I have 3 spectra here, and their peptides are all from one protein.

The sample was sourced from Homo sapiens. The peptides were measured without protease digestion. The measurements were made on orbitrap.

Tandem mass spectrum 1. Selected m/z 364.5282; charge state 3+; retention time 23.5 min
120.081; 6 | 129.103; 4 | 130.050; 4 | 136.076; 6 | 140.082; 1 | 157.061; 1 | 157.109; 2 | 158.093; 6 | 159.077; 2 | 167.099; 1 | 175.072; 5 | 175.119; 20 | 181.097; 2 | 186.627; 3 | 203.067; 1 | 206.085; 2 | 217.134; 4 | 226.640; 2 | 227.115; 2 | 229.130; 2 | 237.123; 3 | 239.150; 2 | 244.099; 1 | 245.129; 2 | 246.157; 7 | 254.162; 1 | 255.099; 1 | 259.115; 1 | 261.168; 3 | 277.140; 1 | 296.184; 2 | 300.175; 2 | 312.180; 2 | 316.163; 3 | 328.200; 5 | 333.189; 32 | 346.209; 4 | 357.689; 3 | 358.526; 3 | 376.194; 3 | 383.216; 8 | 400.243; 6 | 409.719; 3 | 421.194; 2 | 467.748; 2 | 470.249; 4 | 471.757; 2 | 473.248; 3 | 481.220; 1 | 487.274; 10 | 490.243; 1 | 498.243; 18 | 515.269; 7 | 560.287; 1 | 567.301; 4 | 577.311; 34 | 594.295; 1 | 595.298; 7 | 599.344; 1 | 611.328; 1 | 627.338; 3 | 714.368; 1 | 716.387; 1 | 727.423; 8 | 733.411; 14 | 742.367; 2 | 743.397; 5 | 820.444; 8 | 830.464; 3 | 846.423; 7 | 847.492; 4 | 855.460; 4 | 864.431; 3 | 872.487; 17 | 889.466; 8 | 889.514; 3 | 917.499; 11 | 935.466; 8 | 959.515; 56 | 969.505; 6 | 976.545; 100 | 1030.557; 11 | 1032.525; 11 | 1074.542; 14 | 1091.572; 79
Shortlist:
1. DSRRPFSAR | high, 99%
Ion assignments: 976.545 (y8), 1091.572 (precursor), 959.515 (y8-17), 577.311 (y5), 333.189 (y3), 175.119 (y1), 498.243 (b4-17), 872.487 (y7-17), 733.411 (y6), 487.274 (a4), 515.269 (b4), 846.423 (b7), 595.298 (b5-17), 246.157 (y2), 158.093 (y1-17), 400.243 (internal SRR), 120.081 (imm(F)), 175.072 (a2), 217.134 (internal PF-28), 358.526 (precursor-18^3), 889.514 (y7), 316.163 (y3-17), 229.130 (y2-17), 159.077 (internal SA), 742.367 (b6-17), 157.109 (y1-18), 245.129 (internal PF), 560.287 (y5-17), 203.067 (b2), 254.162 (internal RP), 167.099 (y3^2), 716.387 (y6-17)

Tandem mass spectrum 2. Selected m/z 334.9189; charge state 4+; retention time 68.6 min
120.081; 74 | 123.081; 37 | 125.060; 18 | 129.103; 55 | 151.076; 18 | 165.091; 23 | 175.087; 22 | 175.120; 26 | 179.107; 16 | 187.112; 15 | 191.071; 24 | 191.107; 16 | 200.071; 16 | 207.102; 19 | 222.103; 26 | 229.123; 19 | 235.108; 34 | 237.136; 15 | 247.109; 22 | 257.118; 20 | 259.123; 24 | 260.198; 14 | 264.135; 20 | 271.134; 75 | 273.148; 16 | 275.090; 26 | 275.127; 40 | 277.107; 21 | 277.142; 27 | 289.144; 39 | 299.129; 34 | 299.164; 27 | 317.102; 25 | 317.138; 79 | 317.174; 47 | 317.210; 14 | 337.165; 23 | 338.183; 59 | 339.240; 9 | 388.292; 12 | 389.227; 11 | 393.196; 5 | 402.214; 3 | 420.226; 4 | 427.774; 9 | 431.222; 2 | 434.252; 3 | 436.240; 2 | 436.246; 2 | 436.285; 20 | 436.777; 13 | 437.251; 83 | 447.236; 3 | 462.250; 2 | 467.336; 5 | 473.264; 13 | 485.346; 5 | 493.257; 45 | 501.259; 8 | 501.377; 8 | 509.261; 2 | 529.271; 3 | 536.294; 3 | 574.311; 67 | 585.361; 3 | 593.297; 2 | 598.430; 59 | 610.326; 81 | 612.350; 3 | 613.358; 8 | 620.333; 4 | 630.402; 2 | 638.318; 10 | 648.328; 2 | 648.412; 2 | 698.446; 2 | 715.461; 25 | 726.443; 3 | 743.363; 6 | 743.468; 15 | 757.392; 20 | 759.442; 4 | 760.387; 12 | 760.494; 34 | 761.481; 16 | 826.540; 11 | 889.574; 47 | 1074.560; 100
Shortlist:
1. DFGRTWHVYR | high, 99%
Ion assignments: 1074.560 (y8), 437.251 (y3), 120.081 (imm(F)), 574.311 (y4), 338.183 (y2), 289.144 (b5^2), 235.108 (a2), 175.120 (y1), 760.387 (y5), 501.259 (internal GRTW), 743.363 (y5-17), 420.226 (y3-17), 529.271 (y8-17^2), 431.222 (y6^2), 462.250 (internal FGRT)

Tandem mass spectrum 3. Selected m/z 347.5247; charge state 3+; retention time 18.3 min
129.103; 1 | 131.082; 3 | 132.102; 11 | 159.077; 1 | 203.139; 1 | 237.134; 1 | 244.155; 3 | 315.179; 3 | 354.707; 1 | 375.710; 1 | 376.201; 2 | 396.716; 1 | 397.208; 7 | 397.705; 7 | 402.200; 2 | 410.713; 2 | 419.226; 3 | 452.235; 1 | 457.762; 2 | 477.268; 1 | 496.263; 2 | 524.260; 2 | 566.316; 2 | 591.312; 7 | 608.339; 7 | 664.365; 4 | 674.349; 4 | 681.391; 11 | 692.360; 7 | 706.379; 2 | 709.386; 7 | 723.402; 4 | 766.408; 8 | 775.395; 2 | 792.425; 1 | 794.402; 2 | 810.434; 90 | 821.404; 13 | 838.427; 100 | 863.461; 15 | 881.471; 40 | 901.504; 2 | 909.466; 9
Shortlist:
1. SARHRTEAL | high, 99%
Ion assignments: 838.427 (b7), 810.434 (a7), 881.471 (a8), 821.404 (b7-17), 132.102 (y1), 681.391 (a6), 909.466 (b8), 692.360 (b6-17), 709.386 (b6), 608.339 (b5), 591.312 (b5-17), 131.082 (a2), 315.179 (b3), 410.713 (b7-18^2), 524.260 (internal HRTE), 452.235 (b4), 159.077 (b2), 203.139 (y2), 477.268 (y8^2)

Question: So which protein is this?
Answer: Laminin subunit beta-2 (LAMB2, P55268).